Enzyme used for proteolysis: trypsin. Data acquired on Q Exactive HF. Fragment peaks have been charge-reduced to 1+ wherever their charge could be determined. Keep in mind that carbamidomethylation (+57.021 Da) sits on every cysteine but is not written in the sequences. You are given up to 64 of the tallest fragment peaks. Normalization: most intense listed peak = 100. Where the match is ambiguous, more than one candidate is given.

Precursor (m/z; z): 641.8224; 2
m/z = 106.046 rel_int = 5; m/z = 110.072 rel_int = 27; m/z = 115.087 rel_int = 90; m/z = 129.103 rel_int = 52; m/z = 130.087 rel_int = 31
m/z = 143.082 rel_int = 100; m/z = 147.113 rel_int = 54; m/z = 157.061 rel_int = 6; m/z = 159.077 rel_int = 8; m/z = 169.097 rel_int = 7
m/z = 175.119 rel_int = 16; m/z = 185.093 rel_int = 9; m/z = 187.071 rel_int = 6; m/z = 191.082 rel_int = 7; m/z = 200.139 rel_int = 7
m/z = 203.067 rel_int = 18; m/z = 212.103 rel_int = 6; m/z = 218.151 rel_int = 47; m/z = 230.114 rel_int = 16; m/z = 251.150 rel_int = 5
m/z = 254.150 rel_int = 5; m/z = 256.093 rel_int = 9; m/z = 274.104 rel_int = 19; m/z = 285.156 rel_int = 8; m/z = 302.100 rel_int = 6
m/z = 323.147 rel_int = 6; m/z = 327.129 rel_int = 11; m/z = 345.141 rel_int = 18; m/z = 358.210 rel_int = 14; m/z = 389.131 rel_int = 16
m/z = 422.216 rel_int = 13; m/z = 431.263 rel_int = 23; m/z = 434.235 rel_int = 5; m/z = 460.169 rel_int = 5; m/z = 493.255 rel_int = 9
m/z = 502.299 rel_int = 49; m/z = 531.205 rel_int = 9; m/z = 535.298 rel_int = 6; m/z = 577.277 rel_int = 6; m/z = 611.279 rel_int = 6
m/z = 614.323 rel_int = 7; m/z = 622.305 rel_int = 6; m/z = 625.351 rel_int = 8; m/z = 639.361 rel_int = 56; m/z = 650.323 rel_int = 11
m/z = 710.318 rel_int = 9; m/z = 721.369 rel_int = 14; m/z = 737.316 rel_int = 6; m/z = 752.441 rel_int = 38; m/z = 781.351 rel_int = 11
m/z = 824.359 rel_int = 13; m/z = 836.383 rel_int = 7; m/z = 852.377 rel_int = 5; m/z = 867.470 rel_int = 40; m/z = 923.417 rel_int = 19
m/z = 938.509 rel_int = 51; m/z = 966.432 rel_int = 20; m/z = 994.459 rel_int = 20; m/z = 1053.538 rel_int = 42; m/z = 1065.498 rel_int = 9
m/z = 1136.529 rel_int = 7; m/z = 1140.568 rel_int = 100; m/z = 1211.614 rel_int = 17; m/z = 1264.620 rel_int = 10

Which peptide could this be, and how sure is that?
AASDADLHANVAK (confidence 0.99)

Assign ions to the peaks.
H immonium 110.072, a2 115.087, y1-H2O 129.103, y1-NH3 130.087, b2 143.082, y1 147.113, int AS 159.077, int DA 187.071, y2-H2O 200.139, int SD 203.067, b3-H2O 212.103, y2 218.151, b3 230.114, int LH 251.150, int ASD-H2O 256.093, int ASD 274.104, int ANV 285.156, int DAD 302.100, int HAN 323.147, b4-H2O 327.129, b4 345.141, int SDAD 389.131, int HANV 422.216, y4 431.263, y8++ 434.235, y5 502.299, b6 531.205, y6 639.361, y7 752.441, b8 781.351, y8 867.470, y9 938.509, b10 966.432, y10 1053.538, b11 1065.498, b12 1136.529, y11 1140.568, y12 1211.614

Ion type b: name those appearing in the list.
b2, b3, b4, b6, b8, b10, b11 and b12.

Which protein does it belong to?
Imidazolonepropionase (hutI, A0ABY3Z533), residues 120 to 132.

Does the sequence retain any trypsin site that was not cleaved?
Count: 0.

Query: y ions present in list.
y1, y2, y4, y5, y6, y7, y8, y9, y10, y11 and y12.